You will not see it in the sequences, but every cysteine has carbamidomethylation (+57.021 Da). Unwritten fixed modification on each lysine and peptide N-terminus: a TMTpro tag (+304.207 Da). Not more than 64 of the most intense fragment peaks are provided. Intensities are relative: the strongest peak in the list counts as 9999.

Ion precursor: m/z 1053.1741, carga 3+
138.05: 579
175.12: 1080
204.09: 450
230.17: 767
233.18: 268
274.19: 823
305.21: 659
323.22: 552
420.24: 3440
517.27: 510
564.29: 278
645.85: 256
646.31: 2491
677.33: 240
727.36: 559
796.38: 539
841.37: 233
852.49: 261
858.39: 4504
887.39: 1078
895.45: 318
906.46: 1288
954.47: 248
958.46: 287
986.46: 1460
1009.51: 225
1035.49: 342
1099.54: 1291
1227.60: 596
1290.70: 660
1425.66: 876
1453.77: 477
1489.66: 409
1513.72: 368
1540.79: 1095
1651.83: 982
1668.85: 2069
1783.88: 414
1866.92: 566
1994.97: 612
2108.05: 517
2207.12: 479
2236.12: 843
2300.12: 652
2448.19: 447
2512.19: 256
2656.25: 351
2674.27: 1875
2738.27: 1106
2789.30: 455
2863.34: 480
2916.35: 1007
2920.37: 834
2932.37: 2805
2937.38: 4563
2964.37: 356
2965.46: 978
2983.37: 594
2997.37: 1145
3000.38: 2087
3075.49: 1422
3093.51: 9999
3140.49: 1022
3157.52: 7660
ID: N[Deamidated]GSYCVLQM[Oxidation]DQSYKPDENEVR (99%)
Modifications: deamidation on N1 and oxidation on M9
Elemental formula: C121[13C]14H211N31[15N]4O47S2
Intensity explained: 55%
Backbone bonds with an ion: 17 of 20
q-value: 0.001
Protein's organism: Rattus norvegicus
Labelled peaks:
* 175.12 = y1
* 274.19 = y2
* 305.21 = intact tag
* 420.24 = b1
* 517.27 = y4
* 564.29 = b3
* 645.85 = y8++
* 646.31 = y5
* 727.36 = b4
* 841.37 = y7-NH3
* 858.39 = y7
* 887.39 = b5
* 958.46 = a6
* 986.46 = b6
* 1099.54 = b7
* 1227.60 = b8
* 1290.70 = y8
* 1425.66 = b10-CH4SO
* 1453.77 = y9
* 1489.66 = b10
* 1540.79 = y10
* 1651.83 = y11-NH3
* 1668.85 = y11
* 1783.88 = y12
* 1866.92 = y13-CH4SO
* 1994.97 = y14-CH4SO
* 2108.05 = y15-CH4SO
* 2207.12 = y16-CH4SO
* 2236.12 = b14-CH4SO
* 2300.12 = b14
* 2448.19 = b16-CH4SO
* 2512.19 = b16
* 2674.27 = y20-CH4SO
* 2738.27 = y20
* 2983.37 = b20
* 3157.52 = parent

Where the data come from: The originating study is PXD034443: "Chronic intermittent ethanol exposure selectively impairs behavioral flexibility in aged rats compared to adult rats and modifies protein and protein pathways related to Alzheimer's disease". Organism of origin: Rattus norvegicus. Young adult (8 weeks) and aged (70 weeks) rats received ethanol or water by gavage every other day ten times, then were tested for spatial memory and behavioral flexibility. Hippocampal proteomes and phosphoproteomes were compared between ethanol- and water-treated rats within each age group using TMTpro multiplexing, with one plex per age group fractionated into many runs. The sample: material: hippocampus; time: young adult (8 weeks old at start); tmt mix: ethanol gavage and water gavage rats; fraction: 16. Enzymatic digestion was performed using trypsin. The instrument in this experiment was Q Exactive HF.